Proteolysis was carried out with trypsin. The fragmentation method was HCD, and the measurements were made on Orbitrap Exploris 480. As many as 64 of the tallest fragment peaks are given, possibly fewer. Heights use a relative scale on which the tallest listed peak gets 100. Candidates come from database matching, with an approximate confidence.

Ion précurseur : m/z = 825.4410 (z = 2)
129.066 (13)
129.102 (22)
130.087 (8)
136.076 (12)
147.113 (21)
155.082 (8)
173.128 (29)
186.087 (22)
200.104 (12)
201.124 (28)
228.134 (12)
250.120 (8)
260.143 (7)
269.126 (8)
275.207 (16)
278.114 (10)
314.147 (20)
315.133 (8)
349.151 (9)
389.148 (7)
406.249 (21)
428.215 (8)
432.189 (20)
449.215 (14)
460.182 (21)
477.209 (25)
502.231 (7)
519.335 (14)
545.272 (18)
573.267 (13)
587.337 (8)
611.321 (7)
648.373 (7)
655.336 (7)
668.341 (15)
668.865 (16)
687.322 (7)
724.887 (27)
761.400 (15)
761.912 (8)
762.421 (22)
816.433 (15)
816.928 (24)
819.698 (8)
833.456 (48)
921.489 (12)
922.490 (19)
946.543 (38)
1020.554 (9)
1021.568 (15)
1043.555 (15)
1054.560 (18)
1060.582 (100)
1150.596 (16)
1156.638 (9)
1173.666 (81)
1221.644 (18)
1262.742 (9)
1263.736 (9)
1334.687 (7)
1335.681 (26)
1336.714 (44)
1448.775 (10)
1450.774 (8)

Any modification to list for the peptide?
Nope.

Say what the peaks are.
129.066 is b2, 129.102 is y1-H2O, 130.087 is y1-NH3, 136.076 is immonium Y, 147.113 is y1, 186.087 is AN internal, 200.104 is b3, 228.134 is LN internal, 250.120 is NY-CO internal, 260.143 is MK internal, 275.207 is y2, 278.114 is NY internal, 314.147 is b4, 315.133 is ANE internal, 349.151 is ANY internal, 406.249 is y3, 428.215 is LANE internal, 449.215 is a5, 460.182 is b5-NH3, 477.209 is b5, 519.335 is y4, 573.267 is b6-NH3, 587.337 is y10 2+, 648.373 is y5, 668.865 is y11 2+, 761.400 is y13 2+, 762.421 is y6, 816.433 is prec-H2O 2+, 816.928 is prec-NH3 2+, 833.456 is y7, 946.543 is y8, 1043.555 is y9-NH3, 1060.582 is y9, 1156.638 is y10-NH3, 1173.666 is y10, 1336.714 is y11, 1450.774 is y12

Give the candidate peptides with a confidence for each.
1. GAANYLNLANEIMKK, 99%